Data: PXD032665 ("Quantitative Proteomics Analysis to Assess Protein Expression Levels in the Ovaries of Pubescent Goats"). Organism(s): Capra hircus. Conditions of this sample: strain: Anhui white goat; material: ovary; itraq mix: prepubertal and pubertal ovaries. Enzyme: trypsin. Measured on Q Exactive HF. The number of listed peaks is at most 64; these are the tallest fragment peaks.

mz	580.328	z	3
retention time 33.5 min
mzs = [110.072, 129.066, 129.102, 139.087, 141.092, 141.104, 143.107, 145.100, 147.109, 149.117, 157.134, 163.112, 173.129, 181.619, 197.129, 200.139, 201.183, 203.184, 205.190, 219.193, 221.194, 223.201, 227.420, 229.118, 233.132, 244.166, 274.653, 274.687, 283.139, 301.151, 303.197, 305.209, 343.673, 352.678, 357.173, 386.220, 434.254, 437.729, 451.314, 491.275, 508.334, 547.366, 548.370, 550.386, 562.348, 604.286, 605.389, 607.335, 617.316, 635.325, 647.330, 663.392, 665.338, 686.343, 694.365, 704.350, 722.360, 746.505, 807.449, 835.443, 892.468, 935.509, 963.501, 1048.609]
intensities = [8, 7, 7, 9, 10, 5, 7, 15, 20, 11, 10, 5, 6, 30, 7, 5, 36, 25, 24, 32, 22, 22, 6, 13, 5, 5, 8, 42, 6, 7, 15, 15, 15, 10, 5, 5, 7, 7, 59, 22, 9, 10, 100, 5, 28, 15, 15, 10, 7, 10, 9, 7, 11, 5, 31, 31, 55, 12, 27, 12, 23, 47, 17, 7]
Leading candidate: [iTRAQ8plex]-E[Carbamidomethyl]GSSIGAIDPK[iTRAQ8plex], probability 0.65 / another sequence or form, probability 0.35
Neutral mass: 1737.962 Da
Peak identities:
* 548.370 = y2
* 451.314 = y1
* 722.360 = b4
* 935.509 = a7
* 274.687 = y2 2+
* 704.350 = b4-H2O
* 694.365 = a4
* 807.449 = a5
* 892.468 = b6
* 491.275 = b1
* 963.501 = b7
* 305.209 = whole tag
* 835.443 = b5
* 635.325 = b3
* 607.335 = a3
* 663.392 = y3
* 617.316 = b3-H2O
* 357.173 = GAID internal